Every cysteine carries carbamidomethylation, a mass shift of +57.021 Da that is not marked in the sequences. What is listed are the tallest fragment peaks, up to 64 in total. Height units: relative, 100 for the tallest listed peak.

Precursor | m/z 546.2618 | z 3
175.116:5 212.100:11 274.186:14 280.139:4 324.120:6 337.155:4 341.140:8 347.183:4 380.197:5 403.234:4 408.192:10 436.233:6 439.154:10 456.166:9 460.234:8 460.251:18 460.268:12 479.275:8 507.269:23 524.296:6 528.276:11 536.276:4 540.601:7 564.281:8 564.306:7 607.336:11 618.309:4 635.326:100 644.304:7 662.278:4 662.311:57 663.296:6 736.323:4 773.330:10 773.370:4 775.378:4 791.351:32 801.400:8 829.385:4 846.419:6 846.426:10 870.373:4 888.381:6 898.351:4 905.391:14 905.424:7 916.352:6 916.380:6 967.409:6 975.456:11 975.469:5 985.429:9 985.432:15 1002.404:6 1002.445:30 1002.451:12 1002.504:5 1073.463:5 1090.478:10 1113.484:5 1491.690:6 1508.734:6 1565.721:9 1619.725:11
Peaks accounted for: y1+ at 175.12; y2+ at 274.19; y3+ at 403.23; y4+ at 460.25; y6+ at 662.31; y7+ at 791.35; y8+ at 905.39; y9+ at 1002.45; y14+ at 1508.73; y15+ at 1565.72; b5+ at 408.19; b6+ at 507.27; b7+ at 635.33; b9+ at 846.42; b10+ at 975.47; b11+ at 1090.48; y6-H2O+ at 644.30; y7-H2O+ at 773.33; y8-NH3+ at 888.38; y9-NH3+ at 985.43; y10-NH3+ at 1113.48; y14-NH3+ at 1491.69; b7-NH3+ at 618.31; b9-NH3+ at 829.39; b11-NH3+ at 1073.46; a6+ at 479.28; int PN at 212.10; int AAH at 280.14; int AHVQ at 436.23
Hits:
1. AGAAHVQPNEDSGEVR: firm
Mods: none; Calculated mass: 1635.7601 Da; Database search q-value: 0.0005; Species: Pseudomonas syringae

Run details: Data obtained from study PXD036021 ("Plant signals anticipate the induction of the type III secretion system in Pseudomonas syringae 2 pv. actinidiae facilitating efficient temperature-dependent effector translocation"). Source species: Pseudomonas syringae. Experimental condition: material: culture supernatant (secretome); medium: hrp-inducing minimal medium (HIM). The protease used was trypsin. MS/MS acquired on TripleTOF 5600.